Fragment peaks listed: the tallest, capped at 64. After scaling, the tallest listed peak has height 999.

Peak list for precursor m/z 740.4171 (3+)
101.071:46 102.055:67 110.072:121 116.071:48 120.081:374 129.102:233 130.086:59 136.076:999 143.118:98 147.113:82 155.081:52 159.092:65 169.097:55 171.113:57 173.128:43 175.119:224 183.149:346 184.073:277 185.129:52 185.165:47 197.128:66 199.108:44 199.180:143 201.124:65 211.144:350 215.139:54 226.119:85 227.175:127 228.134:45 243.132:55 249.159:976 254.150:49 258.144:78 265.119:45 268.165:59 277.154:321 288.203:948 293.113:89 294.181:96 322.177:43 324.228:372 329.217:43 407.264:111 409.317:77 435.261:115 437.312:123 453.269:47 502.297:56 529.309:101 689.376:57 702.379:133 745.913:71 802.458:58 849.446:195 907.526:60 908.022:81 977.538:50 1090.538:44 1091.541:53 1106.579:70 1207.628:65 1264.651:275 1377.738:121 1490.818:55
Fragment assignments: no ion series assigned
Call: unknown

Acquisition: Taxonomy: Neurospora crassa. Experimental condition: strain: FGSC 2489; genotype: wild type; medium: Vogel's salts, pre-grown on 2% sucrose; treatment: glucomannodextrins; dose: 2 mM; time: 2 minute. Digestion of the proteins employed trypsin. MS used: Q Exactive.